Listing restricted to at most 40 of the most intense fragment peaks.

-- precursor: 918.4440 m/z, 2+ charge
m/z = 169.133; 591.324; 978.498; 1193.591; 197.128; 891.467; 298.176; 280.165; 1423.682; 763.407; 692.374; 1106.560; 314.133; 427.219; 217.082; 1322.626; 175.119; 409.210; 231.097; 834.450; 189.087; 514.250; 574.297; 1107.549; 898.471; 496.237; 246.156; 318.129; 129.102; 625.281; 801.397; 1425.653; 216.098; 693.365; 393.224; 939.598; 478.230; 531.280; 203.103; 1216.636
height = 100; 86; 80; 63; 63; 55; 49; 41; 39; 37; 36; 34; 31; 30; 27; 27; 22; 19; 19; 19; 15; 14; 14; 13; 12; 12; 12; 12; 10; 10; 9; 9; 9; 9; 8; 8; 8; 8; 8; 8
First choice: SEPVTESQSGAATPTFAR
Match confidence: confident, 99%
Chemical formula: C77H122N22O30
Calculated monoisotopic mass: 1834.8697 Da
Mass error: +2.0 ppm
Share of listed intensity explained: 91%
Bond coverage: 15 of 17
Protein match: AMP-activated protein kinase glycogen-binding domain-containing protein (NCU06247, Q7SBR0)
Residues: 867-884
Taxon: Neurospora crassa
Neutral mass: 1834.873 Da
Order not fixed by the main ion series: S1-E2, P14-T15
Assignments: {"169.133": "internal-PV-28", "175.119": "y1", "189.087": "a2", "197.128": "internal-PV", "203.103": "internal-TE-28", "216.098": "internal-SQ", "217.082": "b2", "231.097": "internal-TE", "246.156": "y2", "280.165": "internal-PVT-18", "298.176": "internal-PVT", "314.133": "b3", "318.129": "internal-TES", "393.224": "y3", "427.219": "internal-EPVT", "496.237": "b5-18", "514.250": "b5", "574.297": "y5-17", "591.324": "y5", "625.281": "b6-18", "692.374": "y6", "763.407": "y7", "801.397": "y16-18^2+", "834.450": "y8", "891.467": "y9", "978.498": "y10", "1106.560": "y11", "1193.591": "y12", "1322.626": "y13", "1423.682": "y14", "1425.653": "b15-18"}

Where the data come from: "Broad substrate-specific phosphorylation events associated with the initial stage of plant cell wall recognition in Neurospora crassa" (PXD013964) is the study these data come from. The specimen is from Neurospora crassa. Sample conditions: strain: FGSC 2489; genotype: wild type; medium: Vogel's salts, pre-grown on 2% sucrose; treatment: glucomannodextrins; dose: 2 mM; time: 2 minute. Digested with trypsin. Acquisition was done on Q Exactive.